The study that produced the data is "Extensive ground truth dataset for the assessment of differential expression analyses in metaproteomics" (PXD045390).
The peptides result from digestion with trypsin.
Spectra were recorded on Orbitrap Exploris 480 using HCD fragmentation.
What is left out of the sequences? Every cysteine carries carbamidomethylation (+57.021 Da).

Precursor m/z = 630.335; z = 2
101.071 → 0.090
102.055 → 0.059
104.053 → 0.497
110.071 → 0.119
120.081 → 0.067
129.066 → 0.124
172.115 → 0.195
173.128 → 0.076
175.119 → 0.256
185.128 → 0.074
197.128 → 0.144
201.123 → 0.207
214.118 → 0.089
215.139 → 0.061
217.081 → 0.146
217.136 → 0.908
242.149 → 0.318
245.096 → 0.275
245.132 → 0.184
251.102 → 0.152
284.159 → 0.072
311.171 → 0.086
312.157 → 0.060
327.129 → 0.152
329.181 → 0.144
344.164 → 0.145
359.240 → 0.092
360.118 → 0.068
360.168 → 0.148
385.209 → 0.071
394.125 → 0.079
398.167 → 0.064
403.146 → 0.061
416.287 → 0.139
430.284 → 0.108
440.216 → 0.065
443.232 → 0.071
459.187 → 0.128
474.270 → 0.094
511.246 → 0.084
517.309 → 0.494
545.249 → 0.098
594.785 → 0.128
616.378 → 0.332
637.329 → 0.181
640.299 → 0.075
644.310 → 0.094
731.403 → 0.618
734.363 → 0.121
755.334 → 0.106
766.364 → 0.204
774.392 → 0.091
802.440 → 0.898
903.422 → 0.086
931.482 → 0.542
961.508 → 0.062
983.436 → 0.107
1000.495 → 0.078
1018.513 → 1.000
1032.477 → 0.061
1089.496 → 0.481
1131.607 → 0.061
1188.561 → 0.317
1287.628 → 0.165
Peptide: GALSEADVSAALR
Match probability: 99%
Next best: none in contention
Explained intensity: 48% | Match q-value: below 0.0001 | Measured neutral mass: 1258.655 Da | Stretches of unproven order: G1-A2, S9-A10, A11-L12
Assigned peaks: a2+ (101.07) | imm. E (102.06) | b2+ (129.07) | int LS-CO (173.13) | y1+ (175.12) | int AL (185.13) | int LS (201.12) | int SE (217.08) | b3+ (242.15) | b4-H2O+ (311.17) | b4+ (329.18) | y3+ (359.24) | int SEAD (403.15) | b5-H2O+ (440.22) | b6-H2O+ (511.25) | y5+ (517.31) | y6+ (616.38) | y7+ (731.40) | y8+ (802.44) | y9+ (931.48) | y10-H2O+ (1000.50) | y10+ (1018.51) | y11+ (1131.61)
Likely interfering peptide: MLDPM[Oxidation]VVGEEHYEVAR/3 at m/z 630.96, with b2+ (245.13) | y5+ (637.33) | y6+ (774.39) | y8+ (1032.48) | y9+ (1089.50) | y10+ (1188.56) | y11+ (1287.63)